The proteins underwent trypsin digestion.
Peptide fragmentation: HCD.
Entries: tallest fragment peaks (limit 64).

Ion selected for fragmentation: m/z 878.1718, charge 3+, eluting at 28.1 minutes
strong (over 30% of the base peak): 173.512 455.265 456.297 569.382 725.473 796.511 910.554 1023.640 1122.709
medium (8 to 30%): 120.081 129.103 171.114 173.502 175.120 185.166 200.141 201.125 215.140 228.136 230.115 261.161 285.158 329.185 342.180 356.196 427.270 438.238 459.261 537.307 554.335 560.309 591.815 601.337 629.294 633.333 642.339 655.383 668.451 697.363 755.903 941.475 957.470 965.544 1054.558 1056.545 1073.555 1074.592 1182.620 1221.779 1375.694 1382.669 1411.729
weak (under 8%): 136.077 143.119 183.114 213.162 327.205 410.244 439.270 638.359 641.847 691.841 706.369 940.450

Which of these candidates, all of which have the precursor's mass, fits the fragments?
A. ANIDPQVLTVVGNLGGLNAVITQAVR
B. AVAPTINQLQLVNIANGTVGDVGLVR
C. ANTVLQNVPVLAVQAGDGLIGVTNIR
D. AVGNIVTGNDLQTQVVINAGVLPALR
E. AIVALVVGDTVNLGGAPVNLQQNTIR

The answer is D, AVGNIVTGNDLQTQVVINAGVLPALR.

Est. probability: 99%
Peaks accounted for: 725.473 y(7), 910.554 y(9), 456.297 y(4), 1023.640 y(10), 1122.709 y(11), 569.382 y(5), 796.511 y(8), 455.265 b(5), 230.115 QT internal, 554.335 b(6), 228.136 b(3), 1182.620 b(12), 668.451 y(6), 438.238 b(5)-NH3, 200.141 a(3), 537.307 b(6)-NH3, 175.120 y(1), 342.180 b(4), 427.270 a(5), 941.475 b(10), 1221.779 y(12), 1054.558 b(11), 185.166 IV-CO internal, 171.114 b(2), 285.158 GNI internal, 356.196 INAG internal, 1411.729 b(14), 201.125 VT internal, 655.383 b(7), 329.185 TQV internal, 143.119 a(2), 183.114 VT-H2O internal, 213.162 IV internal, 327.205 NIV internal, 638.359 b(7)-NH3, 439.270 y(4)-NH3